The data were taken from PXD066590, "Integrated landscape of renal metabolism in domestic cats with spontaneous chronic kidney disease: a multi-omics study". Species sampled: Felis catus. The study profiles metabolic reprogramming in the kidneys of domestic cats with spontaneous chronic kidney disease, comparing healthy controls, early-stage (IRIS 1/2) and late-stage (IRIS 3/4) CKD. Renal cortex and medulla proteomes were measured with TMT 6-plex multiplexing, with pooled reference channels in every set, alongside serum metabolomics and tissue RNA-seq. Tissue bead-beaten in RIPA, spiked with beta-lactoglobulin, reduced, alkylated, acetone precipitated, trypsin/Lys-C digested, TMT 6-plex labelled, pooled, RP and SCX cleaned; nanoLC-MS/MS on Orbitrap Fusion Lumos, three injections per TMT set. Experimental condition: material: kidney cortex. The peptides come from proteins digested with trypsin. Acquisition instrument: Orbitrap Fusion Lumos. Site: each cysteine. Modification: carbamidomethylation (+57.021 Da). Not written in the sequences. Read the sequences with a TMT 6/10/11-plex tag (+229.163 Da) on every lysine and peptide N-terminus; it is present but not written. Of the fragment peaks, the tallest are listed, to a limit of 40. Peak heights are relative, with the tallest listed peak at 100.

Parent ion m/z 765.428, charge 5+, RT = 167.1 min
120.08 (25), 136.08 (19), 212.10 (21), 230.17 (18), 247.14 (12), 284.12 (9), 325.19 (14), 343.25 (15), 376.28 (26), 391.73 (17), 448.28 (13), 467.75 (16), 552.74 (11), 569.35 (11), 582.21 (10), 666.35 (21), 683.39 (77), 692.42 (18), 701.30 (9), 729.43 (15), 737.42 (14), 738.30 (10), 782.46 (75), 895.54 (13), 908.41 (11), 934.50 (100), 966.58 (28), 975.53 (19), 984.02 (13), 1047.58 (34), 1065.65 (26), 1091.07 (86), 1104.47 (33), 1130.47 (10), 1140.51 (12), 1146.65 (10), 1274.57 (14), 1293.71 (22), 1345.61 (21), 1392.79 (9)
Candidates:
1. LPENVIAVPNLSEAVQDADLLVFVIPHQFIHR, good
Elemental formula: C174[13C]4H281N44[15N]O48
Calculated monoisotopic mass: 3822.1035 Da
Bonds covered: 12 of 31
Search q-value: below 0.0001
Organism: Felis catus
Precursor neutral mass: 3822.104 Da
Residues whose order the peaks leave open: P2-E3, P9-L21, P26-R32
Identified fragments:
  120.08 imm F
  212.10 internal PN
  230.17 whole tag
  247.14 internal VF
  325.19 internal PNL
  343.25 b1
  467.75 y7(2+)
  569.35 b3
  683.39 b4
  782.46 b5
  895.54 b6
  934.50 y7
  966.58 b7
  1047.58 y8
  1065.65 b8
  1146.65 y9
  1293.71 y10
  1392.79 y11